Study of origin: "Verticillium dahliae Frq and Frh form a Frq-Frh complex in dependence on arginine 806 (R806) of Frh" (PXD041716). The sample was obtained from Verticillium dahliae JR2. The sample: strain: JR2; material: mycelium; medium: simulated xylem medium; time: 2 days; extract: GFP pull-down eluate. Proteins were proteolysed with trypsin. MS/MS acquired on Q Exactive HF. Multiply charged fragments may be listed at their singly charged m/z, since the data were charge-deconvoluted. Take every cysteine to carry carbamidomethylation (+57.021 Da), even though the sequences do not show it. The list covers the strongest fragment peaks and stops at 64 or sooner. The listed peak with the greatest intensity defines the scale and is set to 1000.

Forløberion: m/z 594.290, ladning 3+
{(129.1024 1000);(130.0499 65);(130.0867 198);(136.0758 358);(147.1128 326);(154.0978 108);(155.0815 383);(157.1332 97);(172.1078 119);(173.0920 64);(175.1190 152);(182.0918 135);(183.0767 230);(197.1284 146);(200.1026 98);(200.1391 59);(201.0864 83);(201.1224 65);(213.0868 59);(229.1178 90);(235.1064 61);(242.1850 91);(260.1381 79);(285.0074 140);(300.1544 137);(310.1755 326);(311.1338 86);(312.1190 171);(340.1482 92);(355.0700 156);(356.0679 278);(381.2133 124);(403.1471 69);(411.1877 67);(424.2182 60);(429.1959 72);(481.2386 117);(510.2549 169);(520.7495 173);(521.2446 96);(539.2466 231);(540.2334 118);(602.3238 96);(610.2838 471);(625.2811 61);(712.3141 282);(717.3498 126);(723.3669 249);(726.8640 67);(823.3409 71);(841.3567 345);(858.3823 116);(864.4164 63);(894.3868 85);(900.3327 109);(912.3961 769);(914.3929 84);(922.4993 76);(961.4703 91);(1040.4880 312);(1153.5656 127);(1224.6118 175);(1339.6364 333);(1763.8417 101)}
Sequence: QAELDALKAESDEAYK (near certain, 99%)
Mods: none
Molecular formula: C76H121N19O30
Calculated monoisotopic mass: 1779.8527 Da
Bonds covered: 14 of 15
Neutral mass: 1779.848 Da
Specificity: one end was not made by the enzyme
Residues the ladder does not order: Q1-A2
Peak annotations: y1-H2O 129.10; y8 912.40; b6-H2O 610.28; immonium Y 136.08; y7 841.36; y12 1339.64; y1 147.11; y2 310.18; y9 1040.49; y6 712.31; b7-H2O 723.37; b5-H2O 539.25; b2-NH3 183.08; y1-NH3 130.09; y11 1224.61; y9^2+ 520.75; b3-NH3 312.12; y4 510.25; int LDA 300.15; b2-H2O 182.09; y10 1153.57; y3 381.21; a2 172.11; b5-NH3 540.23; b2 200.10; int LK 242.19; int LD 229.12; b3-H2O 311.13; y8-H2O 894.39; int AE 201.09; b9-H2O 922.50; int AELD 429.20; y7-H2O 823.34; int AESD 403.15; y13^2+ 726.86; int LD-CO 201.12; int AE-CO 173.09; int AY 235.11; y5 625.28; b4-H2O 424.22; int KA 200.14